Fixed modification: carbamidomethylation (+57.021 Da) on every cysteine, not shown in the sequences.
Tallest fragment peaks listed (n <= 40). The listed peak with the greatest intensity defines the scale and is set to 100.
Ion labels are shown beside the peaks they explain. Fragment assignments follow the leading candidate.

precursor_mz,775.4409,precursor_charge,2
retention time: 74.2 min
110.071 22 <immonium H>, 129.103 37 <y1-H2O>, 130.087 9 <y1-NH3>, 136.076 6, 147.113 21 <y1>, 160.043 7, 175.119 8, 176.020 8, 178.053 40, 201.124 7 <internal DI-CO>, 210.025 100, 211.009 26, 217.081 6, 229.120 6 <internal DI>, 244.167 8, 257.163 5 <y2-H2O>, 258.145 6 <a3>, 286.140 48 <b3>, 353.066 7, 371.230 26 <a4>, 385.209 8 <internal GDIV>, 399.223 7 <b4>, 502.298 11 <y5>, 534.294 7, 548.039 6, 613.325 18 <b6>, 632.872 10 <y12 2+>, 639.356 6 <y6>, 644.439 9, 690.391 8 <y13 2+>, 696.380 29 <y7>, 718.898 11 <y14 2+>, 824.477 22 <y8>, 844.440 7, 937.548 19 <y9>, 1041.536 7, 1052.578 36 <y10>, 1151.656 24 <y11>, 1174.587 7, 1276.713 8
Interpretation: IGDIVDIKGHGAVQK
Estimated confidence: firm
Formula: C68H116N20O21
Calculated mass: 1548.8624 Da
Intensity explained: 59%
Cleavages seen: 11 of 14
Protein match: Large ribosomal subunit protein eL21 (RpL21, Q9V9M7)
Organism: Drosophila melanogaster

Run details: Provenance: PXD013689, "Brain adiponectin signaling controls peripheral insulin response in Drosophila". The sample is from Drosophila melanogaster. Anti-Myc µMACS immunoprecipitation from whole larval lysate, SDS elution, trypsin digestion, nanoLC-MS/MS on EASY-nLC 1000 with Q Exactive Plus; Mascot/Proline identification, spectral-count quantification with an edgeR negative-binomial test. Conditions of this sample: material: whole larvae lysate; extract: anti-Myc immunoprecipitation. The digesting enzyme was trypsin.